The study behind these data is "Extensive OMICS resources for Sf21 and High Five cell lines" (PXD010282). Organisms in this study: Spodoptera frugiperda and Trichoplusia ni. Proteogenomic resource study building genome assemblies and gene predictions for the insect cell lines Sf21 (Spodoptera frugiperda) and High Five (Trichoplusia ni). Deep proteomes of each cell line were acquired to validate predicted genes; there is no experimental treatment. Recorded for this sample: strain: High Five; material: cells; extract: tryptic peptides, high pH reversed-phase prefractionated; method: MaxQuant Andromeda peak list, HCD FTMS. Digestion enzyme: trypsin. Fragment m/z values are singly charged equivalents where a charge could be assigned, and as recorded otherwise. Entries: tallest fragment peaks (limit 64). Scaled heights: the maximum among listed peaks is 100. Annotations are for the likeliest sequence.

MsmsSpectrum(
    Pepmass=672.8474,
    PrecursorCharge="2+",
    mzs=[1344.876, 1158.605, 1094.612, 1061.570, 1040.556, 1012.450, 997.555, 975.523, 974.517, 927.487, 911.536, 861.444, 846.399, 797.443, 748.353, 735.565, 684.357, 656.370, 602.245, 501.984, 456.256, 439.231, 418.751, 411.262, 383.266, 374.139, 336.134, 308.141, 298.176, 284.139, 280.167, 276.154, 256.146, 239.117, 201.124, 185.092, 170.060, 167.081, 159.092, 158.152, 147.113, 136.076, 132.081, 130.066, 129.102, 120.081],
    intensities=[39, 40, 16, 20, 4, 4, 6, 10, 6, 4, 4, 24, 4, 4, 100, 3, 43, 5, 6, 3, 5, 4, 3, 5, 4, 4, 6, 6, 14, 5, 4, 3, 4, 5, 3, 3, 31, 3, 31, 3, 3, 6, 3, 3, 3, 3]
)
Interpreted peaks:
ion	m/z
y1-H2O	129.102
y1	147.113
immonium W	159.092
internal-PS-H2O	167.081
internal-PS	185.092
internal-SL	201.124
a2	256.146
y2	276.154
internal-PSL-H2O	280.167
b2	284.139
internal-PSL	298.176
internal-PEM[+15.9949]	374.139
internal-PSLI	411.262
internal-PEM[+15.9949]VE	602.245
y6-CH4SO	684.357
y6	748.353
y7-CH4SO	797.443
y7	861.444
y8	974.517
y9-CH4SO	997.555
y9	1061.570
y10-CH4SO	1094.612
y10	1158.605
Possible identities: {"WPSLIPEM[+15.9949]VEK": "99%"}
Elemental formula: C62H97N13O18S
Calculated mass: 1343.6795 Da
Precursor mass error: +0.5 ppm
Backbone bonds with an ion: 7 of 10
Order not fixed by the main ion series: P6-V9